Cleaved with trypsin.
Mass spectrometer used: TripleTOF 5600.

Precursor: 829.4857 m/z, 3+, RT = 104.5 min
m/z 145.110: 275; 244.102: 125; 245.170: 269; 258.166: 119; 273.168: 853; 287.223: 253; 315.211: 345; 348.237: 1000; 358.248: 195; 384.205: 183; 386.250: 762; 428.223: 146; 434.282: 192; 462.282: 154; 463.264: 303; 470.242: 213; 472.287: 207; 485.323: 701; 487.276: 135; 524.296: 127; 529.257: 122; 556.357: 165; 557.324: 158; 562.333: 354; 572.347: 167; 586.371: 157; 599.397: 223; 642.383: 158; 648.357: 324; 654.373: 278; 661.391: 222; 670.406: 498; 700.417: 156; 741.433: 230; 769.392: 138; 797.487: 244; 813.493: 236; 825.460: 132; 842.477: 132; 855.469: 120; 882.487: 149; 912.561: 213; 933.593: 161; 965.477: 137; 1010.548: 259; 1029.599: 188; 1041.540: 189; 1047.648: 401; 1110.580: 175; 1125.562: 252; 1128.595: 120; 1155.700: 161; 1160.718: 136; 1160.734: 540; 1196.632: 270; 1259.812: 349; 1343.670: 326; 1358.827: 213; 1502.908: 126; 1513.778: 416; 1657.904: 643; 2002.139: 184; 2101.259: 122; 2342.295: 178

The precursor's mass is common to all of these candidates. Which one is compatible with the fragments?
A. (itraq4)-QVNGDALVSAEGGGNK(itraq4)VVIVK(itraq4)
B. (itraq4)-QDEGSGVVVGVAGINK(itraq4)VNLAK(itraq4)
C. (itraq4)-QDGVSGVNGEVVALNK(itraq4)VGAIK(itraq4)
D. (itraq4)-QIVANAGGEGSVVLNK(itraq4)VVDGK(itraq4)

D

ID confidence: almost certain, 99%
Peak labels:
145.110 cleaved tag
245.170 a1
273.168 b1
348.237 y2
386.250 b2
463.264 y3
485.323 b3
556.357 b4
562.333 y4
572.347 y8-17(2+)
586.371 int(K(itraq4)VVD)
599.397 int(VLNK(itraq4))
661.391 y5
670.406 b5
741.433 b6
855.469 b8
933.593 y6
1041.540 b10
1047.648 y7
1110.580 b11-18
1128.595 b11
1160.718 y8
1259.812 y9
1502.908 y12
2002.139 y18